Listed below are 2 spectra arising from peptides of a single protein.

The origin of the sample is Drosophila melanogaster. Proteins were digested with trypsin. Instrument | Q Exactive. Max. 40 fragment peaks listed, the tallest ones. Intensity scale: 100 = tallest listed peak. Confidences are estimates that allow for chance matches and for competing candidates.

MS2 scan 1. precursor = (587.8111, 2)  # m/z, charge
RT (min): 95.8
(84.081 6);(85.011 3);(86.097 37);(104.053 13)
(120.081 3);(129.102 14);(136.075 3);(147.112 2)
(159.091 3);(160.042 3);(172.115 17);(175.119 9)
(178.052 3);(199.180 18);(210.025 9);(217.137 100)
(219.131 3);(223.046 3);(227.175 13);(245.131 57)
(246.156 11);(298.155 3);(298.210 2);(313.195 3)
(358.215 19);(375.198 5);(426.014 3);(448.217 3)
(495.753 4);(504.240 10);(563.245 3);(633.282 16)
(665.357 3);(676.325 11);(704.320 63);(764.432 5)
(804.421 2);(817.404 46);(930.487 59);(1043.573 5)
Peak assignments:
| m/z | ion |
|---|---|
| 175.119 | y1 |
| 246.156 | y2 |
| 375.198 | y3 |
| 504.240 | y4 |
| 633.282 | y5 |
| 704.320 | y6 |
| 817.404 | y7 |
| 930.487 | y8 |
| 1043.573 | y9 |
| 245.131 | b2 |
| 358.215 | b3 |
| 217.137 | a2 |
| 199.180 | int. IL-CO |
| 227.175 | int. IL |
| 298.210 | int. LLA |
| 86.097 | imm L/I |
| 104.053 | imm M |
Match: MILLAEEEAR (confidence 99%)

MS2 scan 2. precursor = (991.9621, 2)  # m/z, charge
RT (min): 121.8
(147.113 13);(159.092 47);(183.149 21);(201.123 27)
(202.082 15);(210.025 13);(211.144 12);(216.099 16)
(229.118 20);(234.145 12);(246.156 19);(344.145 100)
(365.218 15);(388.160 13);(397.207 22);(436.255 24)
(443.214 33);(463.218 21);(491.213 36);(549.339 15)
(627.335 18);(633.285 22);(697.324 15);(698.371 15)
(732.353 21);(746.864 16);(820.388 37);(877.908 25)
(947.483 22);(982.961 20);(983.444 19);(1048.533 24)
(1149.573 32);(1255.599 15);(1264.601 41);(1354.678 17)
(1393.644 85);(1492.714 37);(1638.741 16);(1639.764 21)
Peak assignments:
| m/z | ion |
|---|---|
| 246.156 | y2 |
| 633.285 | y5 |
| 732.353 | y6 |
| 947.483 | y8 |
| 1048.533 | y9 |
| 1149.573 | y10 |
| 1264.601 | y11 |
| 1393.644 | y12 |
| 697.324 | y12^2 |
| 1492.714 | y13 |
| 746.864 | y13^2 |
| 1639.764 | y14 |
| 820.388 | y14^2 |
| 877.908 | y15^2 |
| 229.118 | b2 |
| 344.145 | b3 |
| 491.213 | b4 |
| 201.123 | a2 |
| 463.218 | a4 |
| 982.961 | p-H2O^2 |
| 983.444 | p-NH3^2 |
Match: DIDFVEDTTSKVEEEAR (confidence 99%)

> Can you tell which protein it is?
IP13321p (Dmel\CG15784, Q9W4C1).

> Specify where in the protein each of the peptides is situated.
DIDFVEDTTSKVEEEAR (28-44), MILLAEEEAR (71-80).

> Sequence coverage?
Coverage: 27 of 554 residues, 5%.